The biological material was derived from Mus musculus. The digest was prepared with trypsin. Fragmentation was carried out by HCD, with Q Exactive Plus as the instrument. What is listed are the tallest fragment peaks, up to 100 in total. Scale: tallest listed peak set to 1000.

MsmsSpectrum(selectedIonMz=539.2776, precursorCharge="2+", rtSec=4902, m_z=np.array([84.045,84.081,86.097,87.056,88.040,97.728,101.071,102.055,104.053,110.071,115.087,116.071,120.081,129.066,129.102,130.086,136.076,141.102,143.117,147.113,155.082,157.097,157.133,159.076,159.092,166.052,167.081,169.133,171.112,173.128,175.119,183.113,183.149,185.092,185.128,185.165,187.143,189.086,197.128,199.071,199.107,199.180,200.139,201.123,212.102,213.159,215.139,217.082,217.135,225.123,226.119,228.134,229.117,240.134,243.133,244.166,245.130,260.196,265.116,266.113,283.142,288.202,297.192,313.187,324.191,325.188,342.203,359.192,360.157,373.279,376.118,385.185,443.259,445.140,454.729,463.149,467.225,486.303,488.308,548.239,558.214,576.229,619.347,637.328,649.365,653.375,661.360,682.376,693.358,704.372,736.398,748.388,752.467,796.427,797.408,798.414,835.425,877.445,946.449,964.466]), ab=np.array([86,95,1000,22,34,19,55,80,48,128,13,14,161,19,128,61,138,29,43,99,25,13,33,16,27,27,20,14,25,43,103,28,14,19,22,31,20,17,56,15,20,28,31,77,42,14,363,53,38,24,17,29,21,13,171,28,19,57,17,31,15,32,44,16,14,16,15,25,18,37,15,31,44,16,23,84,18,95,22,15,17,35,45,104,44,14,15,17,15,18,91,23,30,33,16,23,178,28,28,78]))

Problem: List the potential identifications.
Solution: LESEMDILK, secure

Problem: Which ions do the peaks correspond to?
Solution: 84.045 imm E-H2O | 84.081 imm K-NH3 | 86.097 imm L/I | 88.040 imm D | 102.055 imm E | 104.053 imm M | 129.102 y1-H2O | 130.086 y1-NH3 | 147.113 y1 | 189.086 internal-ES-CO | 199.071 internal-ES-H2O | 201.123 internal-DI-CO | 215.139 a2 | 217.082 internal-ES | 225.123 b2-H2O | 229.117 internal-DI | 243.133 b2 | 260.196 y2 | 342.203 internal-DIL | 360.157 internal-MDI | 373.279 y3 | 376.118 internal-EMD | 463.149 internal-SEMD | 488.308 y4 | 619.347 y5 | 748.388 y6 | 835.425 y7 | 946.449 y8-H2O | 964.466 y8

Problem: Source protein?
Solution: RAB11-binding protein RELCH (Relch, Q148V7), residues 383 to 391.

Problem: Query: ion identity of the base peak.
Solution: For m/z 86.097, the assignment is imm L/I: the immonium ion of leucine or isoleucine.

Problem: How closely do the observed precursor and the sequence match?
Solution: Theoretical m/z 539.2785; mass error -1.6 ppm.